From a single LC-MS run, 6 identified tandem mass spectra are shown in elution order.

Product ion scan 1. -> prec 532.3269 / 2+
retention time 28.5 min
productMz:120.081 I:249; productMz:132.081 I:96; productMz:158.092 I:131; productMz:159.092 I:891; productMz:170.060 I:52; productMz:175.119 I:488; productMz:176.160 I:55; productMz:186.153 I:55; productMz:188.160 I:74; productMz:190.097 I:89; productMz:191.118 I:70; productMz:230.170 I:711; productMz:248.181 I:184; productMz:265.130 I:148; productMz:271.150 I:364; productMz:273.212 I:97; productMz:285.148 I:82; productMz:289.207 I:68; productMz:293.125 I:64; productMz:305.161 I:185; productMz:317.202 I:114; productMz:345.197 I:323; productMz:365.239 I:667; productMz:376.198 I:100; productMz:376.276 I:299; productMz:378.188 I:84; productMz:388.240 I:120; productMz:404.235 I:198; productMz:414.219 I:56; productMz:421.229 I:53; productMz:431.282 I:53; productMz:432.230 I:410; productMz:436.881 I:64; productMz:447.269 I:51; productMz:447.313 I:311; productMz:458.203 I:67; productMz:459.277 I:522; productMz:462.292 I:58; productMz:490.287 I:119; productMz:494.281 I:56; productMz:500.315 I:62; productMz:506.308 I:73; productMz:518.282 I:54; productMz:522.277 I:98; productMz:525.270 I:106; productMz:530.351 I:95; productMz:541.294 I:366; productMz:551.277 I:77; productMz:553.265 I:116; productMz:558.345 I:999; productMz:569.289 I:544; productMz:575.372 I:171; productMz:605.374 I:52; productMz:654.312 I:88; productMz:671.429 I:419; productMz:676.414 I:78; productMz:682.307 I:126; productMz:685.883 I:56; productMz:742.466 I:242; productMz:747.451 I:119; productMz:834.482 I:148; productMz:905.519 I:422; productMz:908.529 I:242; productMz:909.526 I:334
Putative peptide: (tmt)-SAAVIAFR [0.99]
Mods: a TMT 6/10/11-plex tag on the N-terminus | Elemental formula: C46[13C]4H83N12[15N]O12 | Cleavages seen: 7 of 7 | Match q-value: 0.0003 | Protein's organism: Rattus norvegicus
Fragment matches: [(175.12, "y(1)"), (506.31, "y(4)"), (605.37, "y(5)"), (676.41, "y(6)"), (747.45, "y(7)"), (317.20, "b(1)"), (388.24, "b(2)"), (459.28, "b(3)"), (558.35, "b(4)"), (671.43, "b(5)"), (742.47, "b(6)"), (158.09, "y(1)-NH3"), (305.16, "y(2)-NH3"), (376.20, "y(3)-NH3"), (289.21, "a(1)"), (431.28, "a(3)"), (530.35, "a(4)"), (120.08, "F immonium"), (230.17, "whole tag")]

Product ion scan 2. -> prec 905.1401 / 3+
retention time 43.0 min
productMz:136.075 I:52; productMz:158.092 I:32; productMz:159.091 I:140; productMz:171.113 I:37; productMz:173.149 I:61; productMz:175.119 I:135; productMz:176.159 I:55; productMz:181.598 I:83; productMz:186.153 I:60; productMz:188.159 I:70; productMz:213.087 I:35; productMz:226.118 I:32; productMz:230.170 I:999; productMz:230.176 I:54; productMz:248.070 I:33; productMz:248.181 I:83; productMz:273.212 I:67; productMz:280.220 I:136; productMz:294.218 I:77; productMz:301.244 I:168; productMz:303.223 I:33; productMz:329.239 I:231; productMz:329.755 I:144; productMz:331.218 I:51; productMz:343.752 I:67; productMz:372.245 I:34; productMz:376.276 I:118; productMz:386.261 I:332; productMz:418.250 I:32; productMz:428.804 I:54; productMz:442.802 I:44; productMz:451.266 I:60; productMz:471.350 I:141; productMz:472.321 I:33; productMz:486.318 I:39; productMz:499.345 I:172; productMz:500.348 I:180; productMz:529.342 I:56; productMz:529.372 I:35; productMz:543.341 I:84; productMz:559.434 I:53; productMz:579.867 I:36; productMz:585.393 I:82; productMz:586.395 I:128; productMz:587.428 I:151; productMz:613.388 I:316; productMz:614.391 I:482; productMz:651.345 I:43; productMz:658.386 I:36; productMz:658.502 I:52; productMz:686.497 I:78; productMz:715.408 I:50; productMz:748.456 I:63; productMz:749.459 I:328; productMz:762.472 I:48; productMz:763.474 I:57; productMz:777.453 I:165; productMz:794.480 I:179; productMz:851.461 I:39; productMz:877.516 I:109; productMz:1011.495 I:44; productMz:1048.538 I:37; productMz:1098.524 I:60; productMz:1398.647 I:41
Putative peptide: (tmt)-K(tmt)VPTSNTEGGWSC(cam)SLAEYIR [0.99]
Mods: a TMT 6/10/11-plex tag on the N-terminus, a TMT 6/10/11-plex tag on K1 and carbamidomethylation on C13 | Elemental formula: C113[13C]8H191N29[15N]2O37S | Cleavages seen: 13 of 19 | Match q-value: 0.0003 | Protein's organism: Rattus norvegicus
Fragment matches: [(175.12, "y(1)"), (451.27, "y(3)"), (651.35, "y(5)"), (851.46, "y(7)"), (1011.50, "y(8)"), (1098.52, "y(9)"), (1398.65, "y(12)"), (587.43, "b(1)"), (294.22, "b(1)^2"), (686.50, "b(2)"), (343.75, "b(2)^2"), (442.80, "b(4)^2"), (486.32, "b(5)^2"), (543.34, "b(6)^2"), (658.39, "b(8)^2"), (715.41, "b(10)^2"), (158.09, "y(1)-NH3"), (559.43, "a(1)"), (658.50, "a(2)"), (136.08, "Y immonium"), (159.09, "W immonium"), (230.17, "whole tag")]

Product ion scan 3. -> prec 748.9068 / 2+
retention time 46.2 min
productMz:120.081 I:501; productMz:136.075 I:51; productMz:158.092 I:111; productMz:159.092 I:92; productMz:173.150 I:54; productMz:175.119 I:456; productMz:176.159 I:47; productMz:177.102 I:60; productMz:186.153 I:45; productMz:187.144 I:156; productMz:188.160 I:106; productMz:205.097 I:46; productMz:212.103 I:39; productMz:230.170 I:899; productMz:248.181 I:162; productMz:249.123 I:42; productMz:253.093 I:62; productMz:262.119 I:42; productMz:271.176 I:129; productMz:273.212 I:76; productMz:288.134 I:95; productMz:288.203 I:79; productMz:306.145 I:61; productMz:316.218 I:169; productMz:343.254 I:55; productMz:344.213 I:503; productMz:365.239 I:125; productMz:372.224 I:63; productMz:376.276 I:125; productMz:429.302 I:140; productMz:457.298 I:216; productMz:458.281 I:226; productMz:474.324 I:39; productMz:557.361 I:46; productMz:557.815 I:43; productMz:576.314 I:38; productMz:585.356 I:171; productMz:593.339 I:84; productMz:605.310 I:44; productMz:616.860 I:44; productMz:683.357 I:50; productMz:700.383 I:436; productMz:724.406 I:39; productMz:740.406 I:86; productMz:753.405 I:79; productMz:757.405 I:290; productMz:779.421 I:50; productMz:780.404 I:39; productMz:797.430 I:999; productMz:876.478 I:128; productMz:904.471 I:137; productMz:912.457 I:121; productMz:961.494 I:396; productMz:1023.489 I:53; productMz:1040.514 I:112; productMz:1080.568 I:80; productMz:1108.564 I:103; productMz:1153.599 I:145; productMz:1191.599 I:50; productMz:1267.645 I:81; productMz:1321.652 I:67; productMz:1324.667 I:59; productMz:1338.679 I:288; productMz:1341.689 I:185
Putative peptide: (tmt)-NLQDGFGFTLR [0.99]
Mods: a TMT 6/10/11-plex tag on the N-terminus | Elemental formula: C65[13C]4H106N17[15N]O19 | Cleavages seen: 10 of 10 | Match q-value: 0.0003 | Protein's organism: Rattus norvegicus
Fragment matches: [(175.12, "y(1)"), (288.20, "y(2)"), (593.34, "y(5)"), (740.41, "y(6)"), (797.43, "y(7)"), (912.46, "y(8)"), (1040.51, "y(9)"), (1153.60, "y(10)"), (344.21, "b(1)"), (457.30, "b(2)"), (585.36, "b(3)"), (700.38, "b(4)"), (757.41, "b(5)"), (904.47, "b(6)"), (961.49, "b(7)"), (1108.56, "b(8)"), (158.09, "y(1)-NH3"), (271.18, "y(2)-NH3"), (372.22, "y(3)-NH3"), (576.31, "y(5)-NH3"), (779.42, "y(7)-H2O"), (780.40, "y(7)-NH3"), (1023.49, "y(9)-NH3"), (683.36, "b(4)-NH3"), (1191.60, "b(9)-H2O"), (316.22, "a(1)"), (429.30, "a(2)"), (557.36, "a(3)"), (876.48, "a(6)"), (1080.57, "a(8)"), (177.10, "int. GF-CO"), (205.10, "int. GF"), (249.12, "int. FT"), (262.12, "int. GFG"), (288.13, "int. GFT-H2O"), (306.15, "int. GFT"), (120.08, "F immonium"), (230.17, "whole tag")]

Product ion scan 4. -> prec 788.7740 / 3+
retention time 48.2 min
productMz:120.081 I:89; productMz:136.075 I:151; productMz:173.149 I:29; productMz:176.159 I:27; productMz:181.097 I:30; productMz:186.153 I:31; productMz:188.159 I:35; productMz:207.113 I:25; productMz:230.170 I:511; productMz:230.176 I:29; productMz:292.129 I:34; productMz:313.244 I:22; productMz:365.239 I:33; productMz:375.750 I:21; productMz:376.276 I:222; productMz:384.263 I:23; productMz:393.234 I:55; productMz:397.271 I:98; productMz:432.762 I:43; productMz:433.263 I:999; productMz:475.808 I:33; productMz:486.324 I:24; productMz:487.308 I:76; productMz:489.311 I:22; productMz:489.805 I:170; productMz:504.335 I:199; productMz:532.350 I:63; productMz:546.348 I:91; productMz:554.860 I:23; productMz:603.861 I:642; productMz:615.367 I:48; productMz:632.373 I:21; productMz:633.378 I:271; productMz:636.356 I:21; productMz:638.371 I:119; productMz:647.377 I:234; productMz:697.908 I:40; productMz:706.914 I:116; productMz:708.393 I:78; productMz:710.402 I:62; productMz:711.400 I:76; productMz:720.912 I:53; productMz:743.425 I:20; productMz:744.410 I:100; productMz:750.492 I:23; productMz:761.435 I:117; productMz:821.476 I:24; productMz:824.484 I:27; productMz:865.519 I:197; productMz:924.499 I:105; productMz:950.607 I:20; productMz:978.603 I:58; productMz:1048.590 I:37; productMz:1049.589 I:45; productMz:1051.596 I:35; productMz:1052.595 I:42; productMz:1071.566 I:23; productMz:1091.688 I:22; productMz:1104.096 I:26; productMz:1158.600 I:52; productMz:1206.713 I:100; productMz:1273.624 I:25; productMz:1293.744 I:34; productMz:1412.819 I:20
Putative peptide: (tmt)-YK(tmt)DIIDSFYQEQK(tmt) [0.99]
Mods: a TMT 6/10/11-plex tag on the N-terminus, a TMT 6/10/11-plex tag on K2 and a TMT 6/10/11-plex tag on K13 | Elemental formula: C101[13C]12H173N20[15N]3O31 | Cleavages seen: 12 of 12 | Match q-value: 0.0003 | Protein's organism: Rattus norvegicus
Fragment matches: [(376.28, "y(1)"), (504.34, "y(2)"), (633.38, "y(3)"), (761.44, "y(4)"), (924.50, "y(5)"), (1071.57, "y(6)"), (1158.60, "y(7)"), (1273.62, "y(8)"), (393.23, "b(1)"), (750.49, "b(2)"), (375.75, "b(2)^2"), (865.52, "b(3)"), (433.26, "b(3)^2"), (978.60, "b(4)"), (489.81, "b(4)^2"), (1091.69, "b(5)"), (546.35, "b(5)^2"), (1206.71, "b(6)"), (603.86, "b(6)^2"), (1293.74, "b(7)"), (647.38, "b(7)^2"), (720.91, "b(8)^2"), (486.32, "y(2)-H2O"), (487.31, "y(2)-NH3"), (615.37, "y(3)-H2O"), (743.43, "y(4)-H2O"), (744.41, "y(4)-NH3"), (638.37, "b(7)-H2O^2"), (365.24, "a(1)"), (950.61, "a(4)"), (292.13, "int. YQ"), (120.08, "F immonium"), (136.08, "Y immonium"), (230.17, "whole tag")]

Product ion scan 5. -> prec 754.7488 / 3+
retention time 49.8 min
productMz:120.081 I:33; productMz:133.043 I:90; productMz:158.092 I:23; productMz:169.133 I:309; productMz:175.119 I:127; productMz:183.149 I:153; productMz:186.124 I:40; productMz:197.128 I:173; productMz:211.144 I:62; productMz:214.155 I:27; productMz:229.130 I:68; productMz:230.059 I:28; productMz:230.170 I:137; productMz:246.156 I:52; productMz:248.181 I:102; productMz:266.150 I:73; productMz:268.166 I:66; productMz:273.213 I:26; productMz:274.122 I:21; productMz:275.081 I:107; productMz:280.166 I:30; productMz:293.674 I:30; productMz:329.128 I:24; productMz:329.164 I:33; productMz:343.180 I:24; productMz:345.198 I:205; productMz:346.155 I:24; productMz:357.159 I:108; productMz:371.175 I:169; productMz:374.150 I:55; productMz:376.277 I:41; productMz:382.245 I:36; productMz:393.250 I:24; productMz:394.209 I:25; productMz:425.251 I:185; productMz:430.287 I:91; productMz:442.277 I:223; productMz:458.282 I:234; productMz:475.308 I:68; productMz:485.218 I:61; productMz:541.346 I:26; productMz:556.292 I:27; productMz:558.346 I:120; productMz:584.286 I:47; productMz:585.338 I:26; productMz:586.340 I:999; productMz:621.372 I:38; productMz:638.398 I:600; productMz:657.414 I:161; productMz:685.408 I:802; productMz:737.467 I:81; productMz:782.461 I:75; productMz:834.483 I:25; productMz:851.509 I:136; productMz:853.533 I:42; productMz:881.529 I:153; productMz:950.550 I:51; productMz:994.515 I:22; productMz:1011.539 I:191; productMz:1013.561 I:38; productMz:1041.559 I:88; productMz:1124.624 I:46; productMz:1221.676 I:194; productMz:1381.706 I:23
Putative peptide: (tmt)-DIQVPVC(cam)PLC(cam)NVPVPVAR [0.99]
Mods: a TMT 6/10/11-plex tag on the N-terminus, carbamidomethylation on C7 and carbamidomethylation on C10 | Elemental formula: C97[13C]4H169N26[15N]O27S2 | Cleavages seen: 16 of 17 | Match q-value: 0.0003 | Protein's organism: Rattus norvegicus
Fragment matches: [(175.12, "y(1)"), (246.16, "y(2)"), (442.28, "y(4)"), (541.35, "y(5)"), (638.40, "y(6)"), (737.47, "y(7)"), (851.51, "y(8)"), (1011.54, "y(9)"), (1124.62, "y(10)"), (1221.68, "y(11)"), (1381.71, "y(12)"), (345.20, "b(1)"), (458.28, "b(2)"), (586.34, "b(3)"), (685.41, "b(4)"), (782.46, "b(5)"), (881.53, "b(6)"), (1041.56, "b(7)"), (158.09, "y(1)-NH3"), (229.13, "y(2)-NH3"), (425.25, "y(4)-NH3"), (621.37, "y(6)-NH3"), (834.48, "y(8)-NH3"), (994.52, "y(9)-NH3"), (430.29, "a(2)"), (558.35, "a(3)"), (657.41, "a(4)"), (853.53, "a(6)"), (1013.56, "a(7)"), (169.13, "int. VP-CO"), (183.15, "int. PL-CO"), (197.13, "int. VP"), (211.14, "int. PL"), (268.17, "int. PVA"), (274.12, "int. LC(cam)"), (275.08, "int. C(cam)N"), (357.16, "int. PVC(cam)"), (371.18, "int. C(cam)PL"), (374.15, "int. C(cam)NV"), (393.25, "int. VPVP"), (485.22, "int. PLC(cam)N"), (584.29, "int. PLC(cam)NV"), (133.04, "C(cam) immonium"), (230.17, "whole tag")]

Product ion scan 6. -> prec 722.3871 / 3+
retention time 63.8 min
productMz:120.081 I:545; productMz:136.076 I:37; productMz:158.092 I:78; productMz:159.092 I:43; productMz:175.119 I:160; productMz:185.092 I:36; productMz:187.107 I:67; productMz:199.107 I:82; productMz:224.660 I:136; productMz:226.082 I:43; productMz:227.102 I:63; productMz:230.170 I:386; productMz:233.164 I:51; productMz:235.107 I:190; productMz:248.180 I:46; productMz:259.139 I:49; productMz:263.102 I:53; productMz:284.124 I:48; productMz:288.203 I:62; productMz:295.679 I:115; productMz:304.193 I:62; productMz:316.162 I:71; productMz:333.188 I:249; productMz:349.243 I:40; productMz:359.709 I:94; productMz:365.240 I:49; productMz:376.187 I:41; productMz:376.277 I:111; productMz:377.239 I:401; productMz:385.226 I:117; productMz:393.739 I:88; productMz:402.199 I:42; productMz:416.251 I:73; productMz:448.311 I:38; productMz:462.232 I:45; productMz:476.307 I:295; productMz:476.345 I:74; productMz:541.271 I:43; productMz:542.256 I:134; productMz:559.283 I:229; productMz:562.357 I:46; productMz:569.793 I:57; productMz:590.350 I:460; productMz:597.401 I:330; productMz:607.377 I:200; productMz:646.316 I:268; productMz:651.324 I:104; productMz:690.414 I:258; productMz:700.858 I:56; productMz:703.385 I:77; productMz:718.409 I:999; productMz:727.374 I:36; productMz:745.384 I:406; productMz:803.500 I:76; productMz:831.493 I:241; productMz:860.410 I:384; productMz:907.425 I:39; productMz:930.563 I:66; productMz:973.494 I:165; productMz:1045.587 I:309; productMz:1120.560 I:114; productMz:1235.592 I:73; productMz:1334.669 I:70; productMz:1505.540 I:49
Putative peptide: (tmt)-FVNQIVDFLDVSPEGTR [0.99]
Mods: a TMT 6/10/11-plex tag on the N-terminus | Elemental formula: C95[13C]4H154N23[15N]O30 | Cleavages seen: 15 of 16 | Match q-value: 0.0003
Fragment matches: [(175.12, "y(1)"), (333.19, "y(3)"), (462.23, "y(4)"), (559.28, "y(5)"), (646.32, "y(6)"), (745.38, "y(7)"), (860.41, "y(8)"), (973.49, "y(9)"), (1120.56, "y(10)"), (1235.59, "y(11)"), (1334.67, "y(12)"), (377.24, "b(1)"), (476.31, "b(2)"), (590.35, "b(3)"), (718.41, "b(4)"), (831.49, "b(5)"), (930.56, "b(6)"), (1045.59, "b(7)"), (158.09, "y(1)-NH3"), (259.14, "y(2)-NH3"), (316.16, "y(3)-NH3"), (541.27, "y(5)-H2O"), (542.26, "y(5)-NH3"), (727.37, "y(7)-H2O"), (349.24, "a(1)"), (448.31, "a(2)"), (562.36, "a(3)"), (690.41, "a(4)"), (803.50, "a(5)"), (185.09, "int. SP"), (187.11, "int. VS"), (199.11, "int. PE-CO"), (227.10, "int. PE"), (235.11, "int. DF-CO"), (263.10, "int. DF"), (284.12, "int. PEG"), (376.19, "int. DFL"), (120.08, "F immonium"), (230.17, "whole tag")]

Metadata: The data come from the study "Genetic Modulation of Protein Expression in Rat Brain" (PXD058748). Source organism: Rattus norvegicus. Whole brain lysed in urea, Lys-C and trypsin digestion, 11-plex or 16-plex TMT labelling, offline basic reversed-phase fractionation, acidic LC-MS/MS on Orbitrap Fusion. Proteins were cut into peptides with trypsin. Recorded with HCD fragmentation (instrument: Orbitrap Fusion).